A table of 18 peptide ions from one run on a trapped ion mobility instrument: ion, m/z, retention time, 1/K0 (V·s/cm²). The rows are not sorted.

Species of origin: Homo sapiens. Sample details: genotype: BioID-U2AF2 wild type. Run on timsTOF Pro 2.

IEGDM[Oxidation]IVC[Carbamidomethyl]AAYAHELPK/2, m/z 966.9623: 64.0 min, 1/K0 1.188
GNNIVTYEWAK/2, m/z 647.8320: 59.4 min, 1/K0 0.974
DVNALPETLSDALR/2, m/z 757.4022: 82.7 min, 1/K0 1.028
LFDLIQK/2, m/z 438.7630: 65.4 min, 1/K0 0.823
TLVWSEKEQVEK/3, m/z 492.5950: 43.9 min, 1/K0 0.784
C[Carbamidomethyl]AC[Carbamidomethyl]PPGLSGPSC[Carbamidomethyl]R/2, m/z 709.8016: 39.2 min, 1/K0 0.990
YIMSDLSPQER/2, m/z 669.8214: 56.2 min, 1/K0 0.977
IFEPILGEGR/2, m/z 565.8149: 67.3 min, 1/K0 0.907
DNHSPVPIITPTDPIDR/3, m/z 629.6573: 70.9 min, 1/K0 0.871
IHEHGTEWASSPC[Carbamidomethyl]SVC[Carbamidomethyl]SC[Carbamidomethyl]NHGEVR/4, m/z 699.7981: 37.4 min, 1/K0 0.995
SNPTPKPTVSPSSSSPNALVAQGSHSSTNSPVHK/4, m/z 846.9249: 44.2 min, 1/K0 1.079
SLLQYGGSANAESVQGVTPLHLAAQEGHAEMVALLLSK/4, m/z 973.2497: 95.7 min, 1/K0 1.010
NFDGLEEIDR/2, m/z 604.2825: 61.0 min, 1/K0 0.929
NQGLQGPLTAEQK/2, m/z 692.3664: 44.5 min, 1/K0 0.992
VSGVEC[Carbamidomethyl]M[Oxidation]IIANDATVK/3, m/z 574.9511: 58.4 min, 1/K0 0.856
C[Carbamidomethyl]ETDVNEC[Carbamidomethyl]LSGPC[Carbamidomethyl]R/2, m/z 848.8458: 43.5 min, 1/K0 1.068
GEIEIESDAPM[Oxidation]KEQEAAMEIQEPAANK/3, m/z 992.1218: 63.0 min, 1/K0 1.176
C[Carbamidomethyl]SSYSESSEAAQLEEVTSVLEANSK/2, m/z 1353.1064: 87.6 min, 1/K0 1.341